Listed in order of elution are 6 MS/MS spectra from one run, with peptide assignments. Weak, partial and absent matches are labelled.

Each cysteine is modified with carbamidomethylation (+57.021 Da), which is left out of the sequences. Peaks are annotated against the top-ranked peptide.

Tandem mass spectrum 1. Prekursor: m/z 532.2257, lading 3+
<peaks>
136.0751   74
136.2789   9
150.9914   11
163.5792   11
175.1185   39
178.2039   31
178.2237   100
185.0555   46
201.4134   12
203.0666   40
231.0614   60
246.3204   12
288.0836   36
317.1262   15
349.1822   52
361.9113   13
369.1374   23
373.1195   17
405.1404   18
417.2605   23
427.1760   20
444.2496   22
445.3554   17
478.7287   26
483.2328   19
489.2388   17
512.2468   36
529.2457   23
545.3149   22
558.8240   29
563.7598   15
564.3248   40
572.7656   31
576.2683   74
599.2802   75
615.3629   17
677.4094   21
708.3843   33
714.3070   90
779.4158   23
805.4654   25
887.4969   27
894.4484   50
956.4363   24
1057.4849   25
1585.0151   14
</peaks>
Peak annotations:
714.3070  y6
599.2802  y5
136.0751  immonium Y
231.0614  b2
349.1822  y3
203.0666  a2
175.1185  y1
512.2468  y4
288.0836  b3
572.7656  y9(2+)
478.7287  y7(2+)
1057.4849  y8
956.4363  y7
529.2457  y8(2+)
563.7598  y9-18(2+)
Proposed peptides: {"DDGYSTK(gg)DSYSSR": "99%"}
PTMs: a diglycine remnant of ubiquitin on K7

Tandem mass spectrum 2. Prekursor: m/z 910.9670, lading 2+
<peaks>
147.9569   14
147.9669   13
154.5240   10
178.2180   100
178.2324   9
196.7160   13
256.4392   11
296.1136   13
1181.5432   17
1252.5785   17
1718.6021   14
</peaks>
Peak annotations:
1252.5785  y11
1181.5432  y10
Proposed peptides: {"K(gg)ALAAAGYDVEKNNSR": "60%", "another sequence or form": "40%"}

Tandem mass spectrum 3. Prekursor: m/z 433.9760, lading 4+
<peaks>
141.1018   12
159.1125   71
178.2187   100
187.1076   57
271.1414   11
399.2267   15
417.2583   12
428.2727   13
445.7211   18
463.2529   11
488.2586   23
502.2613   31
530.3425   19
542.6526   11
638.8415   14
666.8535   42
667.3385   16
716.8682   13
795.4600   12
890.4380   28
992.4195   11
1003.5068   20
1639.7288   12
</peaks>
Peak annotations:
159.1125  a2
187.1076  b2
666.8535  y11(2+)
502.2613  y9(2+)
890.4380  y8
1003.5068  y9
445.7211  y8(2+)
Proposed peptides: {"SVDVSK(gg)LGASEKNER": "90%"}
PTMs: a diglycine remnant of ubiquitin on K6

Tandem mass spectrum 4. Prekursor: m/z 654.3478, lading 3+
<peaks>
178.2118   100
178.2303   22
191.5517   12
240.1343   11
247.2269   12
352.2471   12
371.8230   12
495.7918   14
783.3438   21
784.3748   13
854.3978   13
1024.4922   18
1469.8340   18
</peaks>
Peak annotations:
783.3438  y6
1024.4922  y9
495.7918  b8-18(2+)
854.3978  y7
240.1343  b2-17
Proposed peptides: {"QKLDPK(gg)IAVAAQNCYK": "50%", "QK(gg)LDPKIAVAAQNCYK": "10%", "another sequence or form": "40%"}

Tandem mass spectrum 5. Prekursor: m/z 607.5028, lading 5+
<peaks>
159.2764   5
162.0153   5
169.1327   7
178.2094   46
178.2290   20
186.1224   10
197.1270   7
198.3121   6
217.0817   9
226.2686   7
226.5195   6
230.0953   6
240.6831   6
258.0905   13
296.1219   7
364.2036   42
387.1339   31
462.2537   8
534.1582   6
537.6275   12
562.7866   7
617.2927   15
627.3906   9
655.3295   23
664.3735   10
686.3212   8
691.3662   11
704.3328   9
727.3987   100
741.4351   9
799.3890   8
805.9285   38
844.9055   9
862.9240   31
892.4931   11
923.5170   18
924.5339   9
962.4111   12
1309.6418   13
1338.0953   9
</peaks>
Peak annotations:
727.3987  y6
364.2036  y6(2+)
387.1339  PCE internal
862.9240  b15(2+)
655.3295  y11(2+)
923.5170  y8
617.2927  b5
1309.6418  y11
258.0905  PC internal
962.4111  b8
691.3662  y18(3+)
704.3328  b6
217.0817  DT internal
686.3212  b6-18
197.1270  VP internal
169.1327  VP-28 internal
230.0953  PC-28 internal
Proposed peptides: {"AK(gg)DTSSEEVNLSHIVPCEPVPEEKPK": "60%", "another sequence or form": "40%"}

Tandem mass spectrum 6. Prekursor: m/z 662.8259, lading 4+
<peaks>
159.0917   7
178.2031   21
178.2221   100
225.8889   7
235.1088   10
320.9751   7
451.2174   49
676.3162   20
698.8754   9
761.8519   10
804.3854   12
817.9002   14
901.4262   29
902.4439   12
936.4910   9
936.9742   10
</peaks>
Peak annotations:
451.2174  y8(2+)
901.4262  y8
676.3162  y6
817.9002  b13(2+)
804.3854  y7
235.1088  a2
Proposed peptides: {"DFAK(gg)AVFSHCPFLLPQGEDVEK": "60%", "another sequence or form": "40%"}

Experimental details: The sample was sourced from Homo sapiens. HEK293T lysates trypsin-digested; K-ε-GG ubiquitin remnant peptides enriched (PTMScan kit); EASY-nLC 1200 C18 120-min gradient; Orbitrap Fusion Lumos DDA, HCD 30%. Experimental condition: strain: HEK293T; material: cells; extract: K-ε-GG ubiquitin remnant peptide enrichment. Enzymatic digestion was performed using trypsin. Which instrument and fragmentation? Orbitrap Fusion Lumos and HCD.